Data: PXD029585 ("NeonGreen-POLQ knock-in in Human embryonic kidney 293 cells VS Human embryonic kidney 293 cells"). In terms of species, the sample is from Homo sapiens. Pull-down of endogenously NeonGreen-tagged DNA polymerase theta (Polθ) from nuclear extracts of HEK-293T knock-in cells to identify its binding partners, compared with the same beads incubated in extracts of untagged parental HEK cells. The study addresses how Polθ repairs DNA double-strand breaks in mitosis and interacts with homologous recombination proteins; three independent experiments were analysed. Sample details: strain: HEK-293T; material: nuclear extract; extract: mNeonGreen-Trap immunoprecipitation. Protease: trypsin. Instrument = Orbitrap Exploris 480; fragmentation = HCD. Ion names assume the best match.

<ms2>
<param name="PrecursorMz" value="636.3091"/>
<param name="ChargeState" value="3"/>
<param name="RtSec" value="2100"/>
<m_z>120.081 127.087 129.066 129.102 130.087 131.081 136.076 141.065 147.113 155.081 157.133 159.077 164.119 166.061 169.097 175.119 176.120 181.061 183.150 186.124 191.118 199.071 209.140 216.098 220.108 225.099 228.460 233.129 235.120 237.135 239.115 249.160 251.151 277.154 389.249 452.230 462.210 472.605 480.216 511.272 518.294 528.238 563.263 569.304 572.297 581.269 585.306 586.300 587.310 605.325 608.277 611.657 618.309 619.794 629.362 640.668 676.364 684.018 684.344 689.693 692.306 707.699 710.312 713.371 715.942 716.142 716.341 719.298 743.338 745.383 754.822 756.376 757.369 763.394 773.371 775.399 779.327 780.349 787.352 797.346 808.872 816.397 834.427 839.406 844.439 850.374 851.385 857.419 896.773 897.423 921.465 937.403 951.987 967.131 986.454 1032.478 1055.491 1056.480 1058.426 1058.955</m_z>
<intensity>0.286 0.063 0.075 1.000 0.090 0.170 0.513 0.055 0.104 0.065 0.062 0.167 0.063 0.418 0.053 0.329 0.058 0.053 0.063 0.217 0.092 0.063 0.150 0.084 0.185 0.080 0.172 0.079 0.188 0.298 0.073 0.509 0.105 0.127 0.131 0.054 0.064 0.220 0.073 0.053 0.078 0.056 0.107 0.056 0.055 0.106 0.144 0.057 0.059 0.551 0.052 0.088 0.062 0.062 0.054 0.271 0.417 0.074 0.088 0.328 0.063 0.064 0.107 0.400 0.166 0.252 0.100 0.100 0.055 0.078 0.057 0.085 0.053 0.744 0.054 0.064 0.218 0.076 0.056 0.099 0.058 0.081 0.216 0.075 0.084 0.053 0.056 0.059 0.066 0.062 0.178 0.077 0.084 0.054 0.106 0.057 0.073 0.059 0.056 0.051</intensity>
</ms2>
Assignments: 175.119 = y1 +R, 389.249 = y3 +TL, 518.294 = y4 +E, 605.325 = y5 +S, 676.364 = y6 +A, 763.394 = y7 +S, 834.427 = y8 +A, 921.465 = y9 +S, 277.154 = b2 +YI, 511.272 = b4 +PH, 756.376 = b7 +SSA, 857.419 = b8 +T, 986.454 = b9 +E, 186.124 = y3-H2O^2, 587.310 = y5-H2O, 745.383 = y7-H2O, 452.230 = y9-H2O^2, 1032.478 = y10-H2O, 839.406 = b8-H2O, 1055.491 = b10-H2O, 528.238 = b10-H2O^2, 249.160 = a2, 581.269 = PHSSAT internal, 136.076 = imm Y, 176.120 = y1 iso1
Candidates:
- YIPHSSATESASASETLR (almost certain, 99%)
PTMs: none
Formula: C80H127N23O31
Calculated mass: 1905.9068 Da
Mass error: -0.7 ppm
Explained intensity: 35%
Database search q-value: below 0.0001
Protein's organism: Homo sapiens
Order taken from the database: Y1-I2, P3-H4, S5-A7, T16-L17